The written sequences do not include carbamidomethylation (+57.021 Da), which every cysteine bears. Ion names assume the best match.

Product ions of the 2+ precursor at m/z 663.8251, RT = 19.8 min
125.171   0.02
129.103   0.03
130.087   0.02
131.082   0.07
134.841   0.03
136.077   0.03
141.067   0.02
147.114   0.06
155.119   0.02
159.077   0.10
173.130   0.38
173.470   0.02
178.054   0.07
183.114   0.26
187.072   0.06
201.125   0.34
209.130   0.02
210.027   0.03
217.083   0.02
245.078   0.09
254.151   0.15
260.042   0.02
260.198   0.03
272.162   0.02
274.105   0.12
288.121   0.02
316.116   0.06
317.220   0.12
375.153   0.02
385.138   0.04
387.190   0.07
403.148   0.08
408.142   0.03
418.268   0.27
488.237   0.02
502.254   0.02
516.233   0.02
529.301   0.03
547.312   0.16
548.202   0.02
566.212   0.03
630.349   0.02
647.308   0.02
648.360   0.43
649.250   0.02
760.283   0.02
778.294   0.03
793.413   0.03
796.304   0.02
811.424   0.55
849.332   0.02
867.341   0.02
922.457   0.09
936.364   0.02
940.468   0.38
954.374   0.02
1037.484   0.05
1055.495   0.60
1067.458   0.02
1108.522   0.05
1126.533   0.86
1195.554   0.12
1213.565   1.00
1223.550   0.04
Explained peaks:
* 1213.565 = y11
* 1126.533 = y10
* 1055.495 = y9
* 811.424 = y7
* 648.360 = y6
* 173.130 = a2
* 940.468 = y8
* 201.125 = b2
* 418.268 = y4
* 183.114 = b2-H2O
* 547.312 = y5
* 254.151 = b3-H2O
* 317.220 = y3
* 274.105 = int(SAD)
* 1195.554 = y11-H2O
* 159.077 = int(SA)
* 245.078 = int(DE)
* 922.457 = y8-H2O
* 403.148 = int(SADE)
* 131.082 = int(SA-CO)
* 387.190 = b4
* 187.072 = int(AD)
* 147.114 = y1
* 316.116 = int(ADE)
* 1108.522 = y10-H2O
* 1037.484 = y9-H2O
* 793.413 = y7-H2O
* 529.301 = y5-H2O
* 129.103 = y1-H2O
* 408.142 = int(DEY)
* 136.077 = Y immonium
* 260.198 = y2
* 630.349 = y6-H2O
* 272.162 = b3
* 217.083 = int(DE-CO)
* 130.087 = y1-NH3
* 141.067 = int(SA-H2O)
* 488.237 = a5
* 516.233 = b5
* 1067.458 = b10
* 288.121 = int(ETG)
Proposed peptides:
- ISADEYTETGLK | firm, 99%
PTMs: none
Mass error: +0.4 ppm
Explained intensity: 92%
Bonds covered: 11 of 11
Precursor neutral mass: 1325.636 Da
Residues whose order the peaks leave open: none

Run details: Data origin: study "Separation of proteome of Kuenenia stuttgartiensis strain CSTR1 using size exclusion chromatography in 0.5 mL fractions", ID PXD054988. The biological material was derived from Candidatus Kuenenia stuttgartensis. Conditions of this sample: run type: fraction series; strain: CSTR1; material: cell extract; extract: size exclusion fraction F17 (0.5 mL); fraction: F17. Cleaved with trypsin. Run on Orbitrap Fusion, fragmented with HCD.